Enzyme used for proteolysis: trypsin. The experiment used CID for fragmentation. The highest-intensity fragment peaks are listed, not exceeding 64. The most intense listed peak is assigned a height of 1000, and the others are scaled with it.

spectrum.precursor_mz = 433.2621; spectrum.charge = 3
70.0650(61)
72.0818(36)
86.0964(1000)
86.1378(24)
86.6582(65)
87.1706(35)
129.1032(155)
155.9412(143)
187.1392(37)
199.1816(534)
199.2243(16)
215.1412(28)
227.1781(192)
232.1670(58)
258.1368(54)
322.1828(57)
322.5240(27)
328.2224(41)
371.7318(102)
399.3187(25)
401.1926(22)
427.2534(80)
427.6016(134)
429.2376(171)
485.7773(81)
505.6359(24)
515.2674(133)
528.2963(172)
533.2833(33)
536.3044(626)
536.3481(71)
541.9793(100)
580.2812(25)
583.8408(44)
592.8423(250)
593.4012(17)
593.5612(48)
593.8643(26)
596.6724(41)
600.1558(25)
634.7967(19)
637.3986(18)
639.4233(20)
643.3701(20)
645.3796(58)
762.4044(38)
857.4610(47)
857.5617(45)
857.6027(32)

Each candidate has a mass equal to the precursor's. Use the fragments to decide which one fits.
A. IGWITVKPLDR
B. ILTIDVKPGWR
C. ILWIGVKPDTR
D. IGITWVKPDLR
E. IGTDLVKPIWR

Answer: B
Matched ions (b and y): 1 for A, 11 for B, 3 for C, 1 for D and 1 for E.

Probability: 99%
Peak assignments:
  70.0650 imm P
  72.0818 imm V
  86.0964 imm L/I
  199.1816 a_2
  227.1781 b_2
  258.1368 y_4^2
  322.1828 y_5^2
  328.2224 b_3
  401.1926 y_3-NH3
  427.2534 parent-H2O^3
  429.2376 y_7^2
  485.7773 y_8^2
  515.2674 y_4
  536.3044 y_9^2
  583.8408 y_10-H2O^2
  592.8423 y_10^2
  637.3986 b_6-H2O
  643.3701 y_5
  857.4610 y_7